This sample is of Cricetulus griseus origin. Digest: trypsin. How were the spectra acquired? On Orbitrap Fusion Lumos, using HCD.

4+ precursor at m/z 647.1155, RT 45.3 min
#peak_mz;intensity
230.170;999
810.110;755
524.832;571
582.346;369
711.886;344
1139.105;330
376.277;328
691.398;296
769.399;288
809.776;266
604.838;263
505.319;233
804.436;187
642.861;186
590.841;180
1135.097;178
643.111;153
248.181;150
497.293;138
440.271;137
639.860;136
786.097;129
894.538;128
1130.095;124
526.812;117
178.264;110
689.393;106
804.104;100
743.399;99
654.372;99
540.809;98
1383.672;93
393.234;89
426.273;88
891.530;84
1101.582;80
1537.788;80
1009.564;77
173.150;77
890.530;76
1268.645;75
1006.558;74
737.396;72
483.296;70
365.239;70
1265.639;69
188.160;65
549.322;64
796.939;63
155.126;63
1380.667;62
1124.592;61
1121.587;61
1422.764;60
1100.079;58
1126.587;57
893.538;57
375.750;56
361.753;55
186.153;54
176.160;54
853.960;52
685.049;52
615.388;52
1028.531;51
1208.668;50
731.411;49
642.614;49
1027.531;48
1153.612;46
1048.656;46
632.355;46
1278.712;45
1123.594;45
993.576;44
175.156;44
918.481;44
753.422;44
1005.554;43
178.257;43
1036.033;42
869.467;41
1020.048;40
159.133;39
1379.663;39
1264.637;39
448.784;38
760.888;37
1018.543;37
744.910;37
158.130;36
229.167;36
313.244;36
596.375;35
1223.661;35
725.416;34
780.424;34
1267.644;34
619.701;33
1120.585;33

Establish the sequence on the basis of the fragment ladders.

Taking the precursor at m/z 647.1155 with its charge of 4+, we get a neutral mass of 2584.433 Da.

y series, reading in from the C-terminus, initial value water plus a proton (19.018):
y1 376.277: +357.259 = K(+229.16)
y2 505.319: +129.042 = E
y3 691.398: +186.079 = W
y4 1048.656: +357.258 = K(+229.16)
y6 1278.712: +230.056 = a mass that would fit D + D
Mass difference, last y ion to MH+: 1306.73 = an unread stretch

From the N-terminus, the b series, with one proton (1.007) as its origin:
b1 393.234: +392.227 = Y with the terminal +229.16
b? 993.576: +600.342 = an unread stretch
b? 1208.668: +215.092 = tentatively N + T, or Q + S, order unknown
b? 1422.764: +214.096 = tentatively D + V, order unknown
b? 1537.788: +115.024 = D

The complement of y 1278.712 lies 99.07 from b 1208.668: V
The complement of y 1278.712 lies 115.03 from b 1422.764: D

From these steps alone: (+229.16)-Y{600.342}{215.092}VDDK(+229.16)WEK(+229.16).

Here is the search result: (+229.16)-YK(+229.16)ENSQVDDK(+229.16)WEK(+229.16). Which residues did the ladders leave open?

Gap 600.342 -> K(+229.16)EN (600.343)
Gap 215.092 -> SQ (215.091)
Whole peptide: calculated 2584.431 Da, measured 2584.433.

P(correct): 99%
Explained peaks: {"230.170": "intact tag", "365.239": "a1+", "375.750": "b2++", "376.277": "y1+", "393.234": "b1+", "440.271": "b3++", "497.293": "b4++", "505.319": "y2+", "524.832": "y4++", "540.809": "b5++", "582.346": "y5++", "604.838": "b6++", "632.355": "b10+++", "639.860": "y6++", "642.614": "prec-H2O++++", "642.861": "prec-NH3++++", "643.111": "prec-NH3++++ M+1", "654.372": "b7++", "689.393": "y7++", "691.398": "y3+", "711.886": "b8++", "737.396": "b12+++", "744.910": "y8-NH3++", "753.422": "y8++", "760.888": "b9-NH3++", "769.399": "b9++", "796.939": "y9++", "853.960": "y10++", "918.481": "y11++", "993.576": "b4+", "1048.656": "y4+", "1208.668": "b6+", "1278.712": "y6+", "1422.764": "b8+", "1537.788": "b9+"}